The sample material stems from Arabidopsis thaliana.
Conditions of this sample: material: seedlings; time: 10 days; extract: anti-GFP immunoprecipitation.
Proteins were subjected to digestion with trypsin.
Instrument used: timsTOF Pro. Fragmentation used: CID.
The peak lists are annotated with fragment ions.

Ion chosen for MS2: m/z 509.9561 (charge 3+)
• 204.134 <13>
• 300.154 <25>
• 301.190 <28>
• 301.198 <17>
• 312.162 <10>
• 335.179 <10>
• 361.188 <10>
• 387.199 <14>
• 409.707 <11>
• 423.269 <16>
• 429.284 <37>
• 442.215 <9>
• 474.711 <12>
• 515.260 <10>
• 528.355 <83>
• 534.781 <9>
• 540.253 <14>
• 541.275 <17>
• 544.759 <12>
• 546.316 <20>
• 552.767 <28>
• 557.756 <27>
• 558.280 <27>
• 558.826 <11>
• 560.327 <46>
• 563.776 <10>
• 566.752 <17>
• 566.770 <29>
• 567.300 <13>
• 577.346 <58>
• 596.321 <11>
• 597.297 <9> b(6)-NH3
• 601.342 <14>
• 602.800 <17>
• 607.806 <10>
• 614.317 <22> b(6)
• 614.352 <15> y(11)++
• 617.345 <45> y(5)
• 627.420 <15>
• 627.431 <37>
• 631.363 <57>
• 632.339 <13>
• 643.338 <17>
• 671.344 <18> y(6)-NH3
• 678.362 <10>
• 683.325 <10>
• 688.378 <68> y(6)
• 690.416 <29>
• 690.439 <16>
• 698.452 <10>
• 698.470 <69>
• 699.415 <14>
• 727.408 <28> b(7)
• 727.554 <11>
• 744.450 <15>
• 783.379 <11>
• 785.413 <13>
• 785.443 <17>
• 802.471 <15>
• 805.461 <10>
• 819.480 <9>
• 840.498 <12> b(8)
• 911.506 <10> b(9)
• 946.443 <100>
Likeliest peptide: GKDLAELIAAGRE(+57.02)K
Reliability: 0.20
Also possible: GKDLAELIAAGREK(+57.02) (confidence 0.15); none of these (confidence 0.65)
Too few site-determining ions to place the modification firmly.
Neutral mass: 1526.846 Da